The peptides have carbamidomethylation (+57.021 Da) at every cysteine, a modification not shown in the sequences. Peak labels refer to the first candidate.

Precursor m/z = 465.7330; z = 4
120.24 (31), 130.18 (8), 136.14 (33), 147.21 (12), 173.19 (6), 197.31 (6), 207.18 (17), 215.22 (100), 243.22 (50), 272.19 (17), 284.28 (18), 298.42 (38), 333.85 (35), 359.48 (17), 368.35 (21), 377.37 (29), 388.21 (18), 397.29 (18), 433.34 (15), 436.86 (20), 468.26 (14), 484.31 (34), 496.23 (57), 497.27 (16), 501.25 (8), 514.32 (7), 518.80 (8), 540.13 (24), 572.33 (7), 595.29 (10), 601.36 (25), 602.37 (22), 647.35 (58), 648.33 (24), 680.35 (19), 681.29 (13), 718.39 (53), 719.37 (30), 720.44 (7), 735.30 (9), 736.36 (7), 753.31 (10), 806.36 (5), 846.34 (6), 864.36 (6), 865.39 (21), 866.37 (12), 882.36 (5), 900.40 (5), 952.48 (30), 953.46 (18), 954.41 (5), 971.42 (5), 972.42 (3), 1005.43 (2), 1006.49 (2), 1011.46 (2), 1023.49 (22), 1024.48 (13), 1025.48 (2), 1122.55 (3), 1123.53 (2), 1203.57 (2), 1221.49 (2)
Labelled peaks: 147.21: y1 +K, 397.29: y3 +HI, 484.31: y4 +S, 647.35: y5 +Y, 718.39: y6 +A, 865.39: y7 +F, 433.34: y7²⁺, 952.48: y8 +S, 1023.49: y9 +A, 1122.55: y10 +V, 540.13: y14³⁺, 243.22: b2 +IE, 601.36: b5 +PNM[+15.9949], 130.18: y1-NH3, 1006.49: y9-NH3, 215.22: a2, 120.24: immonium F, 136.14: immonium Y, 648.33: y5 iso1, 719.37: y6 iso1, 866.37: y7 iso1, 953.46: y8 iso1, 1024.48: y9 iso1, 1123.53: y10 iso1
Suggested sequence: IEPNM[+15.9949]HVASFAYSHIK, probability 0.98
Modified residues: oxidation on M5
Chemical formula: C84H126N22O24S
Cleavages seen: 11 of 15
Observed mass: 1858.903 Da

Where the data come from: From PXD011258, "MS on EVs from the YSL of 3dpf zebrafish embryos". The sample was obtained from Danio rerio. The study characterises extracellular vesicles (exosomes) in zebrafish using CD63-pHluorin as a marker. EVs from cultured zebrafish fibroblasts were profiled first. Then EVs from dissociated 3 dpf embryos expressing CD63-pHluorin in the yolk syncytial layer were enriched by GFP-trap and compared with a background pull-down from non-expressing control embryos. Conditions of this sample: material: extracellular vesicles. Protease used: trypsin. Instrument used: LTQ Orbitrap. Fragmentation used: HCD. The fragment scans are low resolution (about ±0.5 m/z).